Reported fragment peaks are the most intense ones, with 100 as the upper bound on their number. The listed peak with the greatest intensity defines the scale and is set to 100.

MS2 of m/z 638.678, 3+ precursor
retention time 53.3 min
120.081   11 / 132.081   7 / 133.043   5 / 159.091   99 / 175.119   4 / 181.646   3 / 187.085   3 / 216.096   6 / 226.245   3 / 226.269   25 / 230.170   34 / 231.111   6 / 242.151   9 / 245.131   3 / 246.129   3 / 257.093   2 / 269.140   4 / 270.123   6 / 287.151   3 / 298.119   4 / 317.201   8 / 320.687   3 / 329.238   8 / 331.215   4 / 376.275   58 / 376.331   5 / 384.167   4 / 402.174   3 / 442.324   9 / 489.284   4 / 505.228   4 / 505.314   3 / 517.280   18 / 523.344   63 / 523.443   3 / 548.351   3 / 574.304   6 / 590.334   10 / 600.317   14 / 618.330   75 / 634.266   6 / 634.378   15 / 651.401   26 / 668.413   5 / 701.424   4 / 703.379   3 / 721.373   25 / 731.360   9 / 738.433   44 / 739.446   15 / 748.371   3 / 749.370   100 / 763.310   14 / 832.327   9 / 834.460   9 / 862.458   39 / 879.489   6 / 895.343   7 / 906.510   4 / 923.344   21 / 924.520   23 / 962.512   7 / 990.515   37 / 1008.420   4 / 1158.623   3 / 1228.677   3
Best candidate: [+229.1629]-TGETMIQWSQFK[+229.1629]
Confidence: 99%
Lower-ranked matches: nothing close
Mods: a TMT 6/10/11-plex tag on the N-terminus and a TMT 6/10/11-plex tag on K12
Molecular formula: C81[13C]8H138N18[15N]2O24S
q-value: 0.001
Species: Homo sapiens
Precursor neutral mass: 1913.012 Da
Fragment annotation:
120.081	imm F
159.091	imm W
216.096	SQ internal
230.170	tag ion
242.151	IQ internal
245.131	MI internal
331.215	b1+
376.275	y1+
384.167	QWS-H2O internal
402.174	QWS internal
489.284	a3+
517.280	b3+
523.344	y2+
590.334	a4+
600.317	b4-H2O+
618.330	b4+
634.378	y3-NH3+
651.401	y3+
721.373	a5+
731.360	b5-H2O+
738.433	y4+
749.370	b5+
834.460	a6+
862.458	b6+
906.510	y5-H2O+
924.520	y5+
962.512	a7+
990.515	b7+

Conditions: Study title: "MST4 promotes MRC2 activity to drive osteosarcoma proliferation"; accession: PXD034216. The sample comes from Homo sapiens. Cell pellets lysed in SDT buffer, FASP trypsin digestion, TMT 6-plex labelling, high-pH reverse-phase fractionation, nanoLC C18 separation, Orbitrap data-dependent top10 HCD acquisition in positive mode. The sample: strain: SaOS-2; material: osteosarcoma cells; tmt mix: MST4 overexpression and empty vector control, three replicates each. Protease for the digest: trypsin. Instrument = Orbitrap Fusion; fragmentation = HCD.